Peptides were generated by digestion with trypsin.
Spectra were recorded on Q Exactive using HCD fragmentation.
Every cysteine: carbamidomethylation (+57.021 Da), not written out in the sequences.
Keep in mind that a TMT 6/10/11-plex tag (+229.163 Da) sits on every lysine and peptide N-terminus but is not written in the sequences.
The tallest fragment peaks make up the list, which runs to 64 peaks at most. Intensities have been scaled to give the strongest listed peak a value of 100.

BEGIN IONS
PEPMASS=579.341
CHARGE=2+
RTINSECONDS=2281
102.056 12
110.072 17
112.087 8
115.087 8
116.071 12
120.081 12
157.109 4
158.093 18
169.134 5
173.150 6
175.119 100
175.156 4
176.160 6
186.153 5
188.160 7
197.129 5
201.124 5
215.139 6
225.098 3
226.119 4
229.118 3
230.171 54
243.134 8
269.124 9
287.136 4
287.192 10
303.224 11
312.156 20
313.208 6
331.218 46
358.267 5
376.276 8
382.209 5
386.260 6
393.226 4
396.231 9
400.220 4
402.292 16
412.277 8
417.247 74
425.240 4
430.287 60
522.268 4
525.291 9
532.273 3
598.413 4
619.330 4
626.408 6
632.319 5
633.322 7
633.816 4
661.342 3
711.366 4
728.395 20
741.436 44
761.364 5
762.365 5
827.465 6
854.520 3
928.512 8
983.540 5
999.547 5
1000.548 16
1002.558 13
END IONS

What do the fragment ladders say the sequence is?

The 2+ precursor at m/z 579.341 corresponds to a neutral mass of 1156.667 Da.

y-ion ladder, read starting at the C-terminus, from H2O plus a proton (19.018):
y1 175.119: +156.101 = R
y3 417.247: +242.128 = maybe E + L/I; order not shown
y4 532.273: +115.026 = D
y6 728.395: +196.122 = maybe P + V; order not shown
y7 827.465: +99.070 = V
From the last y ion to the intact peptide (MH+): 330.21 = T with the terminal +229.16

b ladder from the N-terminus, baseline proton = 1.007:
b1 331.218: +330.211 = T with the terminal +229.16
b2 430.287: +99.069 = V
b4 626.408: +196.121 = maybe P + V; order not shown
b5 741.436: +115.028 = D
b6 854.520: +113.084 = L/I
The last b ion falls 285.14 short of MH+ minus water, which corresponds to maybe E + R, or V + W; order not shown

b 854.520 plus y 175.119 differs from the neutral mass plus two protons by 129.04 = E

Together the steps give TV[gap 196.121]DLER, with each open stretch written as its mass. I and L are not distinguished.

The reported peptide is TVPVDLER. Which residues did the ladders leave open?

PV weighs 196.121, for the gap of 196.121.
Its calculated mass is 1156.665 Da, and the precursor gives 1156.667.

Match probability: 99%
Matched peaks: 102.056 = imm. E, 112.087 = imm. R-NH3, 157.109 = y1-H2O, 158.093 = y1-NH3, 169.134 = internal VP-CO, 175.119 = y1, 197.129 = internal VP, 201.124 = internal DL-CO, 215.139 = internal LE-CO, 229.118 = internal DL, 230.171 = intact tag, 243.134 = internal LE, 287.136 = y2-NH3, 303.224 = a1, 312.156 = internal PVD, 331.218 = b1, 400.220 = y3-NH3, 402.292 = a2, 412.277 = b2-H2O, 417.247 = y3, 425.240 = internal PVDL, 430.287 = b2, 532.273 = y4, 598.413 = a4, 626.408 = b4, 711.366 = y6-NH3, 728.395 = y6, 741.436 = b5, 827.465 = y7, 854.520 = b6